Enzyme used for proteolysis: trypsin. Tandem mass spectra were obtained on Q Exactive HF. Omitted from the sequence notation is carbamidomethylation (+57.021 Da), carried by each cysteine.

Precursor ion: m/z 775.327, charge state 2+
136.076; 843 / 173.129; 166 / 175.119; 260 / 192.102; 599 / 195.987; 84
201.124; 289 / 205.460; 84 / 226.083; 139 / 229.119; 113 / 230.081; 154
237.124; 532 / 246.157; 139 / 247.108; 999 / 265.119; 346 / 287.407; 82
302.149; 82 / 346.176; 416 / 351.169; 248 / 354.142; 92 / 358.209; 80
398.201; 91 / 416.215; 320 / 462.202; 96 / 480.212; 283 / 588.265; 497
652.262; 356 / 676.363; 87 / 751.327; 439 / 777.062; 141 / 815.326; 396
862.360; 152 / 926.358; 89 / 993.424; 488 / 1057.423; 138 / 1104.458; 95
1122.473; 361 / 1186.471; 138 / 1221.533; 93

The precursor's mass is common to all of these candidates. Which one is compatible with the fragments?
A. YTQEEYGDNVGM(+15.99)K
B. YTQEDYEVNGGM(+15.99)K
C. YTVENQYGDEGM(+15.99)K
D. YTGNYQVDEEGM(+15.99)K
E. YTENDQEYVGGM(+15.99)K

C, i.e. YTVENQYGDEGM(+15.99)K. Series b and y, matched ions: 2 for A, 2 for B, 7 for C, 3 for D and 2 for E.

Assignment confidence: near certain
Ions assigned: 136.076: Y immonium | 173.129: int TV-CO | 201.124: int TV | 229.119: int VE | 237.124: a2 | 247.108: b2-H2O | 265.119: b2 | 346.176: b3-H2O | 351.169: y3 | 416.215: y4-CH4SO | 462.202: y4-H2O | 480.212: y4 | 588.265: y6-CH4SO | 652.262: y6 | 751.327: y7-CH4SO | 815.326: y7 | 926.358: y8-NH3 | 993.424: y9-CH4SO | 1057.423: y9 | 1122.473: y10-CH4SO | 1186.471: y10 | 1221.533: y11-CH4SO